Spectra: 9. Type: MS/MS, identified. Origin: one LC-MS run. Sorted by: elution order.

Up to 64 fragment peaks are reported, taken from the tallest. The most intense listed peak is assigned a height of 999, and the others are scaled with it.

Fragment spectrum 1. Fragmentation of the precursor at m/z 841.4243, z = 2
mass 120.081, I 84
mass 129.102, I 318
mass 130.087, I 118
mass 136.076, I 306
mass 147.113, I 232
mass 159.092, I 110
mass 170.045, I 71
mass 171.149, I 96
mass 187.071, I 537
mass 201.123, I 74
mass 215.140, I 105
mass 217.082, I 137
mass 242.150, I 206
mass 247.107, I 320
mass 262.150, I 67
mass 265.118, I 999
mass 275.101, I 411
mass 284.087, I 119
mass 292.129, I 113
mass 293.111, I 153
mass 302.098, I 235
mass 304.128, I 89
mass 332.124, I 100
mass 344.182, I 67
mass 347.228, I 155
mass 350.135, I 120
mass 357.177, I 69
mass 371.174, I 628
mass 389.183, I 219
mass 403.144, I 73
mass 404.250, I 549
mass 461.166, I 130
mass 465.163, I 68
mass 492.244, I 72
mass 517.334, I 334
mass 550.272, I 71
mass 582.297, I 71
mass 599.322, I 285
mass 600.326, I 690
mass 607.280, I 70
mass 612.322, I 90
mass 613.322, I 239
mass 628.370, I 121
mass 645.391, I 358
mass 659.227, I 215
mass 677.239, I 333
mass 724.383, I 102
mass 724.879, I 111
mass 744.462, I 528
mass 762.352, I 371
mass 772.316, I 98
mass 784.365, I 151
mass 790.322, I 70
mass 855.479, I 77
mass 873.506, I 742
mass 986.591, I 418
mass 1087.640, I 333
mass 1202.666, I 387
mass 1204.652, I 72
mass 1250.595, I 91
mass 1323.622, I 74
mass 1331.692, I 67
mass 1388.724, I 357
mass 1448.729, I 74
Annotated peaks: 147.113 [y1], 347.228 [y3], 404.250 [y4], 517.334 [y5], 645.391 [y6], 744.462 [y7], 873.506 [y8], 986.591 [y9], 1087.640 [y10], 1202.666 [y11], 1331.692 [y12], 1388.724 [y13], 293.111 [b2], 350.135 [b3], 129.102 [y1-H2O], 130.087 [y1-NH3], 628.370 [y6-NH3], 275.101 [b2-H2O], 332.124 [b3-H2O], 461.166 [b4-H2O], 677.239 [b6-H2O], 790.322 [b7-H2O], 265.118 [a2], 187.071 [int GE], 201.123 [int SI], 215.140 [int TL], 217.082 [int DT], 242.150 [int QI], 284.087 [int GED-H2O], 302.098 [int GED], 344.182 [int TLE], 357.177 [int EVQ], 403.144 [int GEDT], 465.163 [int YGED], 136.076 [immonium Y]
Rank 1: EYGEDTLEVQIGSIK picked at isotope +1
Chance of being right: 0.99
Modified residues: none; Chemical formula: C73H117N17O28; Backbone bonds with an ion: 12 of 14; Protein match: Adenine phosphoribosyltransferase (PSYICH_LOCUS2972, A0A9P0CFG7); Measured neutral mass: 1680.834 Da (M+1 peak); Residues the ladder does not order: E1-Y2, S13-I14

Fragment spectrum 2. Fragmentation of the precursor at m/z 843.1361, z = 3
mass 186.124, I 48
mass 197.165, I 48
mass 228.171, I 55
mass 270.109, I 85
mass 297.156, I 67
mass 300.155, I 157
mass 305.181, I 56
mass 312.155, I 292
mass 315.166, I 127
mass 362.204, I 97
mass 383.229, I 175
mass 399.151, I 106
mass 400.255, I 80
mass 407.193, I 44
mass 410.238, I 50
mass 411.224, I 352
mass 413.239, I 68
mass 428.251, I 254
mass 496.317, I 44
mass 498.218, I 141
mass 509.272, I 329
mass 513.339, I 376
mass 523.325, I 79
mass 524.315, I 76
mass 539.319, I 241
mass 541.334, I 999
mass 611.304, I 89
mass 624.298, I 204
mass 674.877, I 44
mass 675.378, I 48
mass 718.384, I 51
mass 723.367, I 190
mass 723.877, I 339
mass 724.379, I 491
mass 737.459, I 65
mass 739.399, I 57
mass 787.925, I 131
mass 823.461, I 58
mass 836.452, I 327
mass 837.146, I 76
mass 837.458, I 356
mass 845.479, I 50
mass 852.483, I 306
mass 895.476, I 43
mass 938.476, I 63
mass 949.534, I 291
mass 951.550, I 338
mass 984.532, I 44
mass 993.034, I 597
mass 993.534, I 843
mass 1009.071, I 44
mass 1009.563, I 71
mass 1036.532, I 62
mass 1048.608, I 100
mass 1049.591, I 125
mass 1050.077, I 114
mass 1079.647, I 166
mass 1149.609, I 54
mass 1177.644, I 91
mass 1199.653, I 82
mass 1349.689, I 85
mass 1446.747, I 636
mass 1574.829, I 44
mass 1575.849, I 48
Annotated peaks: 305.181 [y3], 362.204 [y4], 509.272 [y5], 624.298 [y6], 723.367 [y7], 836.452 [y8], 949.534 [y9], 1048.608 [y10], 1177.644 [y11], 1349.689 [y13], 1446.747 [y14], 723.877 [y14++], 1574.829 [y15], 787.925 [y15++], 837.458 [y16++], 993.034 [y19++], 186.124 [b2], 315.166 [b3], 428.251 [b4], 541.334 [b5], 737.459 [b7], 852.483 [b8], 951.550 [b9], 1079.647 [b10], 674.877 [b13++], 739.399 [b14++], 845.479 [b16++], 1009.071 [b19++], 297.156 [b3-H2O], 410.238 [b4-H2O], 411.224 [b4-NH3], 523.325 [b5-H2O], 400.255 [a4], 513.339 [a5], 228.171 [int VK], 270.109 [int PGD], 300.155 [int GEL], 312.155 [int PVD], 399.151 [int PGDE], 413.239 [int GELI], 498.218 [int PGDEV], 539.319 [int PVDVK], 611.304 [int PGDEVI], 675.378 [b13++ isotope], 724.379 [y14++ isotope], 993.534 [y19++ isotope]
Rank 1: KGELIPVDVKPGDEVILVDFGGTK picked at isotope +2
Chance of being right: 0.99
Modified residues: none; Chemical formula: C115H189N27O36; Backbone bonds with an ion: 18 of 23; Protein match: 10 kDa heat shock protein, mitochondrial (PSYICH_LOCUS2391, A0A9P0CMZ6); Measured neutral mass: 2526.386 Da (M+2 peak); Residues the ladder does not order: K1-G2, P6-V7, G12-D13, G22-K24

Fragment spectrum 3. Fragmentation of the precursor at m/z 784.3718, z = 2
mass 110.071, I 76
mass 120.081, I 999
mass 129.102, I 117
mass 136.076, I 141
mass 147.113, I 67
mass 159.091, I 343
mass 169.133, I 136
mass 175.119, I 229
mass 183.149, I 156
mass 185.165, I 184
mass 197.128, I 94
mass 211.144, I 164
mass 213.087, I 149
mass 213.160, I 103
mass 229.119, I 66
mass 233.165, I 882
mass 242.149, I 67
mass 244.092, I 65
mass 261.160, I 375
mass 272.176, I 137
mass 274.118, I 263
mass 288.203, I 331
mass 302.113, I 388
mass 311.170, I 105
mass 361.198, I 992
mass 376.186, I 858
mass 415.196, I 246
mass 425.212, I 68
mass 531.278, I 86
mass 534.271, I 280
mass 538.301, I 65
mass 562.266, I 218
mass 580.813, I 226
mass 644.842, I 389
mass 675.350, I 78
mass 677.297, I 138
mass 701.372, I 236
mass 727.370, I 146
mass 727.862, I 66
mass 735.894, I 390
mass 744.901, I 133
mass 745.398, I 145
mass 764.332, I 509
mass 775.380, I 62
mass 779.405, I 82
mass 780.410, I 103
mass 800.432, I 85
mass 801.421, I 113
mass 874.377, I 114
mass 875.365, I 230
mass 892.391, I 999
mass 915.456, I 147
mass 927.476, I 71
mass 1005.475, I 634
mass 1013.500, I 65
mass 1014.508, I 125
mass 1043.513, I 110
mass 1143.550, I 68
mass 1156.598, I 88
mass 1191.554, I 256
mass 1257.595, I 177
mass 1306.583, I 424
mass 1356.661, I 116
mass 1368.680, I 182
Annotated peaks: 175.119 [y1], 361.198 [y2], 677.297 [y5], 764.332 [y6], 892.391 [y7], 1005.475 [y8], 1191.554 [y9], 1306.583 [y10], 261.160 [b2], 376.186 [b3], 562.266 [b4], 675.350 [b5], 874.377 [y7-H2O], 875.365 [y7-NH3], 233.165 [a2], 534.271 [a4], 229.119 [int LD], 242.149 [int IQ], 274.118 [int DW-CO], 302.113 [int DW], 415.196 [int LDW], 120.081 [immonium F], 159.091 [immonium W]
Rank 1: FLDWIQSNSDWR picked at isotope +1
Chance of being right: 0.99
Modified residues: none; Chemical formula: C72H99N19O21; Backbone bonds with an ion: 8 of 11; Protein match: Peptidase S1 domain-containing protein (PSYICH_LOCUS14837, A0A9P0D4B7); Measured neutral mass: 1566.729 Da (M+1 peak); Residues the ladder does not order: F1-L2, N8-D10

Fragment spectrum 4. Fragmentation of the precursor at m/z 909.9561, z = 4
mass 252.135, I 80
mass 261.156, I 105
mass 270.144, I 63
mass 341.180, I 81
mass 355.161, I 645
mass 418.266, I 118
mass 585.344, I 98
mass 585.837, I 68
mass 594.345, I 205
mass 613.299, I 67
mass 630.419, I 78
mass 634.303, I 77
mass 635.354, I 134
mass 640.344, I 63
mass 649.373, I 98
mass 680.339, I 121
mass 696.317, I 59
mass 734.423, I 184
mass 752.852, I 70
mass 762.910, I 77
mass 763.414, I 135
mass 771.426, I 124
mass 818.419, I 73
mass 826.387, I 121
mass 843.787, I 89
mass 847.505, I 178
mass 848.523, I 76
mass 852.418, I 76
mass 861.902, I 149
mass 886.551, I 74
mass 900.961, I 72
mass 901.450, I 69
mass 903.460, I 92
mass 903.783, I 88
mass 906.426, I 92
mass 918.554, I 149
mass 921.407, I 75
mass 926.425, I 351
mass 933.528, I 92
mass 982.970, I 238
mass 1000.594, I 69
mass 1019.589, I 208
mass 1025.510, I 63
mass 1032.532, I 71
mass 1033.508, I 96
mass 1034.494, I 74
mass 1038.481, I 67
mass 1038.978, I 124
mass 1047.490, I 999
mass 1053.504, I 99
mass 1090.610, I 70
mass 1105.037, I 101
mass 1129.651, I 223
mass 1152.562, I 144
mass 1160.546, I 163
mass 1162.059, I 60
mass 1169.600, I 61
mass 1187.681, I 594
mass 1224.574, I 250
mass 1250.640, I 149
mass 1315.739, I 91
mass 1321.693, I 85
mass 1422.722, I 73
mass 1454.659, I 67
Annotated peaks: 261.156 [y2], 635.354 [y5], 734.423 [y6], 847.505 [y7], 918.554 [y8], 1019.589 [y9], 1187.681 [y11], 594.345 [y11++], 1315.739 [y12], 771.426 [y14++], 640.344 [b6], 852.418 [b8], 696.317 [b12++], 752.852 [b13++], 826.387 [b14++], 861.902 [b15++], 926.425 [b16++], 982.970 [b17++], 1047.490 [b18++], 1160.546 [b20++], 1224.574 [b21++], 906.426 [b24+++], 585.344 [y11-H2O++], 585.837 [y11-NH3++], 649.373 [y12-H2O++], 762.910 [y14-NH3++], 1038.481 [b18-H2O++], 1038.978 [b18-NH3++], 252.135 [int PAT-H2O], 270.144 [int PAT], 341.180 [int PATA], 355.161 [int PEQ], 763.414 [y14-NH3++ isotope]
Rank 1: KPNVSNPDNQC(cam)HLFAELEPEQPATAIVNFLNK picked at isotope +2
Chance of being right: 0.99
Modified residues: carbamidomethylation on C11; Chemical formula: C160H248N44O51S; Backbone bonds with an ion: 17 of 31; Protein match: Tensin (PSYICH_LOCUS6103, A0A9P0CUZ5); Measured neutral mass: 3635.795 Da (M+2 peak); Residues the ladder does not order: K1-N6, P7-D8, N9-H12, P19-E20, P22-A23, N28-L30, N31-K32

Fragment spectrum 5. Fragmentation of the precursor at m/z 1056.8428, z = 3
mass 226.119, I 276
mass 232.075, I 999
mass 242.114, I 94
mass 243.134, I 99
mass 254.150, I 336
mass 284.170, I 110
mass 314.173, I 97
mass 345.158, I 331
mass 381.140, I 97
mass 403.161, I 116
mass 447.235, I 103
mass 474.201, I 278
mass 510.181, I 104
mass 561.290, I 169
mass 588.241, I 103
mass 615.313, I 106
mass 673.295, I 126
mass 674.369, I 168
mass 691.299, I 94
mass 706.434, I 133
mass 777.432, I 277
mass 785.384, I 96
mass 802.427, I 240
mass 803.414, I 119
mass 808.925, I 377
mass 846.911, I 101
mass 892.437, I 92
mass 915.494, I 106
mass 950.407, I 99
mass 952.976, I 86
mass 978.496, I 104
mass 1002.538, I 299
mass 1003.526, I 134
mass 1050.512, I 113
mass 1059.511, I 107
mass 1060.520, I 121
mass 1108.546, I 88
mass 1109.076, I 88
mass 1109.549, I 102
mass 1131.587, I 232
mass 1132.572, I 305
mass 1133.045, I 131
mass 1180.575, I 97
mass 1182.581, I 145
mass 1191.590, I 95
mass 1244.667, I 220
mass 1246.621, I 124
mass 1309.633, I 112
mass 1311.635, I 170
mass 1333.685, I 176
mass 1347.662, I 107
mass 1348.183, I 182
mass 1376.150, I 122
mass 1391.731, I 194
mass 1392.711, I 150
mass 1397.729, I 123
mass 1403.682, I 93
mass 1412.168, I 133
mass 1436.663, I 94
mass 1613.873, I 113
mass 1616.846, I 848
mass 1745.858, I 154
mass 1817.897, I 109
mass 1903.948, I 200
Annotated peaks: 284.170 [y2], 447.235 [y3], 674.369 [y5], 802.427 [y6], 915.494 [y7], 1002.538 [y8], 1131.587 [y9], 1244.667 [y10], 1391.731 [y11], 1616.846 [y13], 808.925 [y13++], 1745.858 [y14], 1903.948 [y16], 1059.511 [y18++], 1109.076 [y19++], 1311.635 [y23++], 232.075 [b2], 345.158 [b3], 474.201 [b4], 673.295 [b7], 950.407 [b9], 785.384 [y6-NH3], 1050.512 [parent-NH3+++], 226.119 [int PQ], 243.134 [int IE], 314.173 [int IEA], 403.161 [int C(cam)IE], 615.313 [int PQFLE]
Rank 1: AC(cam)IEAGANYVDVSAEPQFLESIQLNYHK picked at isotope +2
Chance of being right: 0.90
Other candidates: AC(cam)IEAGAN(deam)YVDVSAEPQFLESIQLNYHK picked at isotope +1, 0.05
The extra dalton could be deamidation or an isotope peak.
Modified residues: carbamidomethylation on C2; Chemical formula: C140H212N36O46S; Backbone bonds with an ion: 19 of 27; Protein match: Saccharopine dehydrogenase NADP binding domain-containing protein (PSYICH_LOCUS12655, A0A9P0GJH3); Measured neutral mass: 3167.507 Da (M+2 peak); Residues the ladder does not order: A1-C2, G6-A7, N8-Y9, D11-V12, S13-A14, P16-Q17, L24-N25, H27-K28

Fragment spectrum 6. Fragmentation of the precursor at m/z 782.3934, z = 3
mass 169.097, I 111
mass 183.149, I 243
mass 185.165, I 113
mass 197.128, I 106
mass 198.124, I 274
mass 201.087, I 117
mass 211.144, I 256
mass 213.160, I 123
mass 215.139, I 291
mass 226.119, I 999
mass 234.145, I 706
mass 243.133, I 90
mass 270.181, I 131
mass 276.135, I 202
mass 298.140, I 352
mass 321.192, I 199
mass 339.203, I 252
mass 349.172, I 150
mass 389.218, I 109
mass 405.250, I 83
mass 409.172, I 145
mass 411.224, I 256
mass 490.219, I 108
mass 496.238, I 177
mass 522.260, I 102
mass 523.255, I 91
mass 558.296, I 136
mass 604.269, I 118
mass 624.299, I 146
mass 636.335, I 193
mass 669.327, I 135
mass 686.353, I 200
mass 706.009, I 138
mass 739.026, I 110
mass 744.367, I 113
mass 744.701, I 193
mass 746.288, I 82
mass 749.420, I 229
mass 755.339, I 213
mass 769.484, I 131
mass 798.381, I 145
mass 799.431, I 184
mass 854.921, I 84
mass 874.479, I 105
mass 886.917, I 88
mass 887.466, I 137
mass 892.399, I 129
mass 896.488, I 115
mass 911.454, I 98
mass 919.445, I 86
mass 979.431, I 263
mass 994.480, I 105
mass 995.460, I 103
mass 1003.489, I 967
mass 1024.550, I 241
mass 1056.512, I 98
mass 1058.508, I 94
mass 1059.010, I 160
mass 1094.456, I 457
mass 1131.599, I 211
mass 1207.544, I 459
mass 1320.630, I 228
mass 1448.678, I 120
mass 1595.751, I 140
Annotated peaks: 234.145 [y2], 349.172 [y3], 496.238 [y4], 624.299 [y5], 755.339 [y6], 892.399 [y7], 979.431 [y8], 490.219 [y8++], 1094.456 [y9], 1207.544 [y10], 604.269 [y10++], 1320.630 [y11], 1448.678 [y12], 1595.751 [y13], 798.381 [y13++], 854.921 [y14++], 919.445 [y15++], 1003.489 [y17++], 669.327 [y17+++], 744.367 [y19+++], 211.144 [b2], 339.203 [b3], 636.335 [b6], 749.420 [b7], 896.488 [b8], 1024.550 [b9], 994.480 [y17-H2O++], 1058.508 [y18-H2O++], 1059.010 [y18-NH3++], 321.192 [b3-H2O], 183.149 [a2], 169.097 [int PA], 198.124 [int PQ-CO], 201.087 [int AE], 215.139 [int EL-CO], 226.119 [int PQ], 243.133 [int EL], 276.135 [int FQ], 298.140 [int PAE], 389.218 [int LFQ], 411.224 [int PAEL], 523.255 [int PQPAE], 558.296 [int PAELF], 686.353 [int PAELFQ], 744.701 [y19+++ isotope]
Rank 1: IPQPAELFQIIDSHMQFDSK picked at isotope +1
Chance of being right: 0.99
Modified residues: none; Chemical formula: C106H162N26O32S; Backbone bonds with an ion: 17 of 19; Protein match: Selenoprotein T (PSYICH_LOCUS9131, A0A9P0CZK5); Measured neutral mass: 2344.158 Da (M+1 peak); Residues the ladder does not order: P4-A5, S19-K20

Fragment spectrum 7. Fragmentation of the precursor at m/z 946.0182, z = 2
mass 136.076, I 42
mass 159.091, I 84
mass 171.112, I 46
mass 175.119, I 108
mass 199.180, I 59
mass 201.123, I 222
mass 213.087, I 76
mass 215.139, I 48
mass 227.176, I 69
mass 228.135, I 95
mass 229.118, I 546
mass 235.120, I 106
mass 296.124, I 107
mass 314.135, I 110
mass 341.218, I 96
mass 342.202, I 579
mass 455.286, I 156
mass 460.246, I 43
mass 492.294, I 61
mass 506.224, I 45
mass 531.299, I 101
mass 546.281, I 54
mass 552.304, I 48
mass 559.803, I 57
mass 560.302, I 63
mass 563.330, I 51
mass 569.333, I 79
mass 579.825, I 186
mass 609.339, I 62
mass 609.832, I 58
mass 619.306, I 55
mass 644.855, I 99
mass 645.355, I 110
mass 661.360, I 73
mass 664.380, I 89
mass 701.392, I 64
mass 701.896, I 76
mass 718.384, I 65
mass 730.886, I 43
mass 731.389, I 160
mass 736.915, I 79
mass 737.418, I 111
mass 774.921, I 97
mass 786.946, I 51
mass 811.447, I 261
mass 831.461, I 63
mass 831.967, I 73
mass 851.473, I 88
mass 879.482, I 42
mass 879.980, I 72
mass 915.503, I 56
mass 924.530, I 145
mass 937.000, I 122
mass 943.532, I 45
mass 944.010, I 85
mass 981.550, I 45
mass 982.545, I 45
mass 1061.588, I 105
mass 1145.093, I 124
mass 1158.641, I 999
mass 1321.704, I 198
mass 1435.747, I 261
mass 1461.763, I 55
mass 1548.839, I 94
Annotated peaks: 175.119 [y1], 492.294 [y4], 563.330 [y5], 664.380 [y6], 811.447 [y7], 924.530 [y8], 1061.588 [y9], 531.299 [y9++], 1158.641 [y10], 579.825 [y10++], 1321.704 [y11], 661.360 [y11++], 1435.747 [y12], 718.384 [y12++], 1548.839 [y13], 774.921 [y13++], 831.461 [y14++], 229.118 [b2], 342.202 [b3], 455.286 [b4], 569.333 [b5], 879.482 [y15-NH3++], 552.304 [b5-NH3], 201.123 [a2], 937.000 [parent-NH3++], 171.112 [int GL], 199.180 [int LL-CO], 227.176 [int LL], 228.135 [int LN], 235.120 [int PH], 341.218 [int LLN], 136.076 [immonium Y], 831.967 [y14++ isotope], 879.980 [y15-NH3++ isotope]
Rank 1: DLLLNYPHIFTAGLFR picked at isotope +1
Chance of being right: 0.99
Modified residues: none; Chemical formula: C91H136N22O22; Backbone bonds with an ion: 12 of 15; Protein match: Saccharopine dehydrogenase NADP binding domain-containing protein (PSYICH_LOCUS12956, A0A9P0D3T0); Measured neutral mass: 1890.022 Da (M+1 peak); Residues the ladder does not order: D1-L2, G13-F15

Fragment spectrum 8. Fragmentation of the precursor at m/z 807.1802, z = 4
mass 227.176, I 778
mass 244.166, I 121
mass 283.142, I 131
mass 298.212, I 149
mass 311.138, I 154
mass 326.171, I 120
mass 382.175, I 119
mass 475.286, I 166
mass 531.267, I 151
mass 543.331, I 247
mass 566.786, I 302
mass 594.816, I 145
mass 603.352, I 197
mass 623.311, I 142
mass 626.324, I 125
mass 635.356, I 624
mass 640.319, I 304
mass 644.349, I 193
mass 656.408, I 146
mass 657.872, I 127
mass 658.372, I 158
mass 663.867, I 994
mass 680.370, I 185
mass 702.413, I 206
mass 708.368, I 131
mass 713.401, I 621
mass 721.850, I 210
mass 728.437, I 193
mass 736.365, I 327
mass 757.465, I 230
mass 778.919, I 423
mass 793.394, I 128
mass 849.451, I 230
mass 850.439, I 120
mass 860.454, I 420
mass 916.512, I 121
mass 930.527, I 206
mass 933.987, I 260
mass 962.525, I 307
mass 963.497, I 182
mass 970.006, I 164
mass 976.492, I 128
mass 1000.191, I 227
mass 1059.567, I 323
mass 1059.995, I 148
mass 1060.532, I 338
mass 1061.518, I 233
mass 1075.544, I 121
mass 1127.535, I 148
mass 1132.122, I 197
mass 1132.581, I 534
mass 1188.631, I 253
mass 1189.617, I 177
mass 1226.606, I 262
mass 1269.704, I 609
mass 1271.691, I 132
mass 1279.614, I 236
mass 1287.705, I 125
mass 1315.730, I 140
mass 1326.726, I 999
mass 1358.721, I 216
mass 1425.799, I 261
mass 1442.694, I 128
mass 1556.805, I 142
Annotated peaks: 475.286 [y4], 603.352 [y5], 702.413 [y6], 930.527 [y8], 1269.704 [y11], 635.356 [y11++], 1326.726 [y12], 663.867 [y12++], 1425.799 [y13], 713.401 [y13++], 778.919 [y14++], 860.454 [y15++], 933.987 [y16++], 976.492 [y26+++], 1000.191 [y27+++], 227.176 [b2], 298.212 [b3], 849.451 [b8], 962.525 [b9], 1059.567 [b10], 1188.631 [b11], 594.816 [b11++], 1287.705 [b12], 644.349 [b12++], 1358.721 [b13], 283.142 [int FY-CO], 311.138 [int FY], 326.171 [int PEV], 382.175 [int AFY]
Rank 1: ILAGELDHLPEVAFYMVGPIEEVVQKAEK picked at isotope +1
Chance of being right: 0.99
Modified residues: none; Chemical formula: C148H234N34O44S; Backbone bonds with an ion: 17 of 28; Protein match: ATP synthase subunit beta (PSYICH_LOCUS10510, A0A9P0GE64); Measured neutral mass: 3224.692 Da (M+1 peak); Residues the ladder does not order: G4-H8, P19-E21, E22-V23, K26-K29

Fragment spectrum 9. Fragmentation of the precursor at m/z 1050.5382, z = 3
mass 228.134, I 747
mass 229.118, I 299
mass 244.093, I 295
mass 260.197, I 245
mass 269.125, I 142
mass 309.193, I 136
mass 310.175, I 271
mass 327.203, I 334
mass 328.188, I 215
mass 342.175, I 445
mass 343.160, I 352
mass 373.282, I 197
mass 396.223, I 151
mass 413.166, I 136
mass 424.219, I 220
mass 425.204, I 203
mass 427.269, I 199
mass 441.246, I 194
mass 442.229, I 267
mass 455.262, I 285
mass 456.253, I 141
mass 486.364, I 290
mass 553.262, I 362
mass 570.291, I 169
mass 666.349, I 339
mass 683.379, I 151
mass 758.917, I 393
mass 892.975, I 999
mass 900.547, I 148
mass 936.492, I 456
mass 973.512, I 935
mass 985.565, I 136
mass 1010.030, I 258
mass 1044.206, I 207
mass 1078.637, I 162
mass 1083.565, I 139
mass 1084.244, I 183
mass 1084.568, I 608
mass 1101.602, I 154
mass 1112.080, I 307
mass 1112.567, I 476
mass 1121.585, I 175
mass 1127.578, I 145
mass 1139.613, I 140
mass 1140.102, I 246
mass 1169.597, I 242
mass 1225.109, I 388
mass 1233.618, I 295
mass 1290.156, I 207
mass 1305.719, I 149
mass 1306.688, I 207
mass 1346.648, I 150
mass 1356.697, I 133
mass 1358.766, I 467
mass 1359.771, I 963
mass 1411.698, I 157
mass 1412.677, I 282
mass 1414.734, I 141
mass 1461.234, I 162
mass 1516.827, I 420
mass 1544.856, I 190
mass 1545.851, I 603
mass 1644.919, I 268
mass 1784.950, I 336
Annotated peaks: 260.197 [y2], 373.282 [y3], 486.364 [y4], 900.547 [y8], 1516.827 [y13], 758.917 [y13++], 1784.950 [y16], 892.975 [y16++], 936.492 [y17++], 1010.030 [y18++], 1083.565 [y19++], 1112.080 [y20++], 1169.597 [y21++], 1233.618 [y22++], 1290.156 [y23++], 1411.698 [y25++], 1461.234 [y26++], 228.134 [b2], 327.203 [b3], 442.229 [b4], 570.291 [b5], 683.379 [b6], 1225.109 [y22-NH3++], 309.193 [b3-H2O], 310.175 [b3-NH3], 424.219 [b4-H2O], 425.204 [b4-NH3], 553.262 [b5-NH3], 666.349 [b6-NH3], 1346.648 [b12-H2O], 1044.206 [parent-H2O+++], 229.118 [int DL], 244.093 [int DQ], 269.125 [int PGN], 343.160 [int VDQ]
Rank 1: QVVDQIQN(deam)GFFSPGNPDEFKDLADILLK picked at isotope +1
Chance of being right: 0.90
Modified residues: deamidation on N8; Chemical formula: C143H218N34O46; Backbone bonds with an ion: 16 of 27; Protein match: Alpha-1,4 glucan phosphorylase (PSYICH_LOCUS817, A0A9P0CIF6); Measured neutral mass: 3148.593 Da (M+1 peak); Residues the ladder does not order: Q1-V2, P13-N15, P16-K20, D21-D24, L27-K28

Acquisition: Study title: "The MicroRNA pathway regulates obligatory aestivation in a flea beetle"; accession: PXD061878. The analysed material came from Psylliodes chrysocephalus. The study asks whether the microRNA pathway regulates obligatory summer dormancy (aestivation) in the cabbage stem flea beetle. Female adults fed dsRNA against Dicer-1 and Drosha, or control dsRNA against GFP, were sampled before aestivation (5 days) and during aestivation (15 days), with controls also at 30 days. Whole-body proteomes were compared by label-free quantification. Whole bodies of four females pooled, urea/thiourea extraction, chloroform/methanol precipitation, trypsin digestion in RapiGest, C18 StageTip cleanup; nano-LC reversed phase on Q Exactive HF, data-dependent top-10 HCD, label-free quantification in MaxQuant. Proteins were digested with trypsin. Ions fragmented via HCD.